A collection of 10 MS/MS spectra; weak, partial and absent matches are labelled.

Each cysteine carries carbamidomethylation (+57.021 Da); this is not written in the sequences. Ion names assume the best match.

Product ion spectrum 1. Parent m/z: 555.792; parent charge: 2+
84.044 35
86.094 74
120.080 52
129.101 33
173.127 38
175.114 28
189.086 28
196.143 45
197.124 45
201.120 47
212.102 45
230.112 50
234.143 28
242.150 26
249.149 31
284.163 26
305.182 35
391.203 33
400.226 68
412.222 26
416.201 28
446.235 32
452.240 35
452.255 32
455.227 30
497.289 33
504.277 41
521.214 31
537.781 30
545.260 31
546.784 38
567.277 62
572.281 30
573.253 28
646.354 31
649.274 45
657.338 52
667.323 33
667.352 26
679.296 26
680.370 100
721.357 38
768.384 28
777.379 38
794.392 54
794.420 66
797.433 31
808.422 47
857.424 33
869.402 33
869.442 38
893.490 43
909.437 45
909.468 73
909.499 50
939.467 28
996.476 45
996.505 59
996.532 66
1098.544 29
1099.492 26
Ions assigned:
- y2 +SK, 234.143
- y3 +A, 305.182
- y4 +F, 452.255
- y5 +D, 567.277
- y6 +L, 680.370
- y7 +Q, 808.422
- y8 +T, 909.468
- y9 +S, 996.505
- b2 +IS, 201.120
- y1-H2O, 129.101
- y8-H2O++, 446.235
- b3-H2O, 284.163
- b4-H2O, 412.222
- a2, 173.127
- precursor-NH3++, 546.784
- Q-NH3 immonium, 84.044
- L/I immonium, 86.094
- F immonium, 120.080
Likeliest peptide: ISTQLDFASK with an M+1 precursor - 0.85
Formula: C49H80N12O17

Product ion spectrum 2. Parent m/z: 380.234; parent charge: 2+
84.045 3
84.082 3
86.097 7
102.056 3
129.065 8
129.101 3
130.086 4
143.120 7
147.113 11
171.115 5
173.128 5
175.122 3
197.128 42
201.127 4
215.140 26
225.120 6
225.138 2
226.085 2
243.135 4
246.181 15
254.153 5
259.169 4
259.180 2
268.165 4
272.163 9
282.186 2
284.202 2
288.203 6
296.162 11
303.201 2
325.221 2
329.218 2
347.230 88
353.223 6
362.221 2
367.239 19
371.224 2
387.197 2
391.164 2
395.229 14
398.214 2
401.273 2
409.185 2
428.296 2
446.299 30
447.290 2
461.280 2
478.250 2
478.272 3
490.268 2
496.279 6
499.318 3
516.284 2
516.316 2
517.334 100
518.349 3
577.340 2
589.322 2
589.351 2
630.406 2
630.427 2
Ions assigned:
- y1 +K, 147.113
- y2 +V, 246.181
- y3 +T, 347.230
- y4 +V, 446.299
- y5 +A, 517.334
- y5++, 259.169
- y6 +I, 630.427
- b2 +EI, 243.135
- y1-H2O, 129.101
- y1-NH3, 130.086
- y3-H2O, 329.218
- y5-H2O, 499.318
- b2-H2O, 225.120
- b3-H2O, 296.162
- b4-H2O, 395.229
- b5-H2O, 496.279
- a1, 102.056
- a2, 215.140
- precursor-H2O++, 371.224
- internal-AV-CO, 143.120
- internal-AV, 171.115
- internal-AVT, 272.163
- E-H2O immonium, 84.045
- K-NH3 immonium, 84.082
- L/I immonium, 86.097
Likeliest peptide: EIAVTVK - 0.95
Formula: C34H62N8O11

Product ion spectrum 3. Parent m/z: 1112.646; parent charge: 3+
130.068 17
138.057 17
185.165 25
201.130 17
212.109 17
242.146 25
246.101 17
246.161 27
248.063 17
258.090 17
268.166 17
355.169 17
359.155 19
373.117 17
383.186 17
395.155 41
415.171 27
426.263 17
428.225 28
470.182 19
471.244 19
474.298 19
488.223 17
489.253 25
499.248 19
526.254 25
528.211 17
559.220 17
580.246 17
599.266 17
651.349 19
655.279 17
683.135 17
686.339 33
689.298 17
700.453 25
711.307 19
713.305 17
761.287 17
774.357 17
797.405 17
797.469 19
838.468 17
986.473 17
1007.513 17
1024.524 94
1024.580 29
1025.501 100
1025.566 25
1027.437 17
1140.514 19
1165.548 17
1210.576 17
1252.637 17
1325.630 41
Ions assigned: none
Likeliest peptide: no reliable match

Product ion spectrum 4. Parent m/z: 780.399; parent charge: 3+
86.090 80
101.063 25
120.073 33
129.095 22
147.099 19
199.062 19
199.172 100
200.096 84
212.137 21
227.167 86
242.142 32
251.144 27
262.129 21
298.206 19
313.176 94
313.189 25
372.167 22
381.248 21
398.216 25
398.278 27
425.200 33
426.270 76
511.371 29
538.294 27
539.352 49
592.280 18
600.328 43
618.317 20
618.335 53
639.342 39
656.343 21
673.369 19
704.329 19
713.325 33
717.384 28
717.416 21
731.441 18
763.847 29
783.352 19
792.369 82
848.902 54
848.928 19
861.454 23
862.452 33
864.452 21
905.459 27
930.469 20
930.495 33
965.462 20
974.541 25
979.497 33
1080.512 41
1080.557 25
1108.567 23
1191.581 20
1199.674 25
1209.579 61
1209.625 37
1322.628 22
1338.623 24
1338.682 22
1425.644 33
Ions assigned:
- y6, 717.384
- y12, 1191.581
- y13 +F, 1338.623
- y14 +S, 1425.644
- y14++, 713.325
- b12++, 618.317
- b16++, 783.352
- y14-H2O++, 704.329
Likeliest peptide: QVHAGNLPPSFSEGSGGSRTPEK - 0.55

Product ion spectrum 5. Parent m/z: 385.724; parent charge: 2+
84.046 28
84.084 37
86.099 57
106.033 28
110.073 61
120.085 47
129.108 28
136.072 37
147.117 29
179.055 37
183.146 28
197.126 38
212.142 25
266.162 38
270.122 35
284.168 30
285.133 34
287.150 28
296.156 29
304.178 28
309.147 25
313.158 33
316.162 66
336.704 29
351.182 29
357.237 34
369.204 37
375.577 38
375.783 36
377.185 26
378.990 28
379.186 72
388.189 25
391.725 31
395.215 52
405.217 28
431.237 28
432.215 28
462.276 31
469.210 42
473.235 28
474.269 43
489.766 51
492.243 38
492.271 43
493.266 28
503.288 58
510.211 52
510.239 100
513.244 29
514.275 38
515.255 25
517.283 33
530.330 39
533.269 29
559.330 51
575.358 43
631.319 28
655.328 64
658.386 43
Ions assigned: none
Likeliest peptide: unassigned

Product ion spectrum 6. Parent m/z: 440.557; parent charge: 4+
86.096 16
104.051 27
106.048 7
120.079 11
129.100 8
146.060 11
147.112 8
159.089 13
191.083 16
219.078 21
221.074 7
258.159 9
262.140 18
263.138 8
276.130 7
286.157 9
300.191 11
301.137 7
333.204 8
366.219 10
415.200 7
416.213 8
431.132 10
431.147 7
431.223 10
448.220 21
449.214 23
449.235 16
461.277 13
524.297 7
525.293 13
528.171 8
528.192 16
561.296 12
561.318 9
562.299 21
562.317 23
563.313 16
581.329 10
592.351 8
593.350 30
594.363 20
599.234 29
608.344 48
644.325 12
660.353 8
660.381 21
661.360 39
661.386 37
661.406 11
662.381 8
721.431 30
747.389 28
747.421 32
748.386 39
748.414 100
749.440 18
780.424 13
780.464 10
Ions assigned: none
Likeliest peptide: none found

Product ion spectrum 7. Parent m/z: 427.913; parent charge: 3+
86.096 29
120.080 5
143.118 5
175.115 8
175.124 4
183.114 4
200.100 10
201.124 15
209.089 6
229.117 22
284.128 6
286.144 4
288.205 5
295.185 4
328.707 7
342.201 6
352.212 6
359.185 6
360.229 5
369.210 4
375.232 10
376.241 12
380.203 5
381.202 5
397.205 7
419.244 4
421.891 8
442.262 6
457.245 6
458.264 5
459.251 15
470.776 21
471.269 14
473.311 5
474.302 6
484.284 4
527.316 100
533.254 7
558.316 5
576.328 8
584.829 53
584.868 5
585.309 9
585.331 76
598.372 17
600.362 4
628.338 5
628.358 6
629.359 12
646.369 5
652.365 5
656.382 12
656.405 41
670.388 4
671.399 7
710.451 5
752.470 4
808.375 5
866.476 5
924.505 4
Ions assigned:
- y5, 598.372
- y7++ +ER, 442.262
- y8++ +G, 470.776
- y9++ +L, 527.316
- y10++ +D, 584.829
- b2 +ID, 229.117
- b3 +L, 342.201
- a2, 201.124
- internal-DLG, 286.144
- L/I immonium, 86.096
- y10++ isotope, 585.331
Likeliest peptide: IDLGERPVVQR - 0.90
Formula: C55H96N18O17; Taxon: Homo sapiens

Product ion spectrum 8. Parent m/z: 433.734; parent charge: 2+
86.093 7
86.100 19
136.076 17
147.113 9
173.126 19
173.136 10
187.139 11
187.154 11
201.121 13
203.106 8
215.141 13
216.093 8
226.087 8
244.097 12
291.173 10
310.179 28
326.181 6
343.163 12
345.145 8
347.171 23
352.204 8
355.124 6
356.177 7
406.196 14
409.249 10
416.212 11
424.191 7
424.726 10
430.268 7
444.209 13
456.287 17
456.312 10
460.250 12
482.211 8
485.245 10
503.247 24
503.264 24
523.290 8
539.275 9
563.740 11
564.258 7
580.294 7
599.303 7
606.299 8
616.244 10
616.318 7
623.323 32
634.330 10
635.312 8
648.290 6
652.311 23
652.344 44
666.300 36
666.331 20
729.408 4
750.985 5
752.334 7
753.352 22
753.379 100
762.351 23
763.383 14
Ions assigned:
- y1 +K, 147.113
- y2 +Y, 310.179
- y3 +V, 409.249
- y4 +N, 523.290
- y5 +E, 652.344
- y6 +T, 753.379
- b2 +LT, 215.141
- y5-H2O, 634.330
- y5-NH3, 635.312
- b5-H2O, 539.275
- precursor-H2O++, 424.726
- internal-ENV, 343.163
- internal-TEN, 345.145
- internal-TENV, 444.209
- Y immonium, 136.076
Likeliest peptide: LTENVYK - 0.95
Formula: C39H63N9O13; Taxon: Homo sapiens

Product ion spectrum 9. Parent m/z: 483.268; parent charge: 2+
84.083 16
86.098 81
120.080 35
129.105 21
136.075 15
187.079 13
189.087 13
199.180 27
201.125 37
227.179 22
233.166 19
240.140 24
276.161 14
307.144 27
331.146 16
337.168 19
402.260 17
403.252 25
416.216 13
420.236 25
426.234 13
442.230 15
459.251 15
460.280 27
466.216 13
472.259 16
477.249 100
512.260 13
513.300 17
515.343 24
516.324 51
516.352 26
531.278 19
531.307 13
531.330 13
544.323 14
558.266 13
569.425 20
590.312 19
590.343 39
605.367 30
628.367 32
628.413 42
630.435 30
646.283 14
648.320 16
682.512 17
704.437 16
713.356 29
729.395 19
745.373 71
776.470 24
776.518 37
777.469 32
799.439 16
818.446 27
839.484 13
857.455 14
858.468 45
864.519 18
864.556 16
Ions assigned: none
Likeliest peptide: unknown

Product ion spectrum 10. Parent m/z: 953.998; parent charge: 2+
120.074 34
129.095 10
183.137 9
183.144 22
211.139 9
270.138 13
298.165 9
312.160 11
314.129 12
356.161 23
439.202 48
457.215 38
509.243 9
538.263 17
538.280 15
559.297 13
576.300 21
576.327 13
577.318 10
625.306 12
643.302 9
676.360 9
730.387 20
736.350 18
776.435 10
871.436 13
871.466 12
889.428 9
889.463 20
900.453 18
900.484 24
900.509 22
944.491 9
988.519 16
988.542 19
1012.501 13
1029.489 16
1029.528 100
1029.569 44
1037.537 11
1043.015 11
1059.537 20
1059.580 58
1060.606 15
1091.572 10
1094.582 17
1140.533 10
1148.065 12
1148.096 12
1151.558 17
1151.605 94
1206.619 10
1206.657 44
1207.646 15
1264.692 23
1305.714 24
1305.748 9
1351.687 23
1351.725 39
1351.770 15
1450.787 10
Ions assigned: none
Likeliest peptide: unassigned

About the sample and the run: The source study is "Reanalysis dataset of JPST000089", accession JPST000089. Species sampled: Homo sapiens. Peptides were identified with three search engines combined by a search-engine-independent score at 1% false discovery rate. Runs appear to be repeated analyses of one cell line without experimental groups. The sample was digested using trypsin. These spectra were measured on TripleTOF 5600.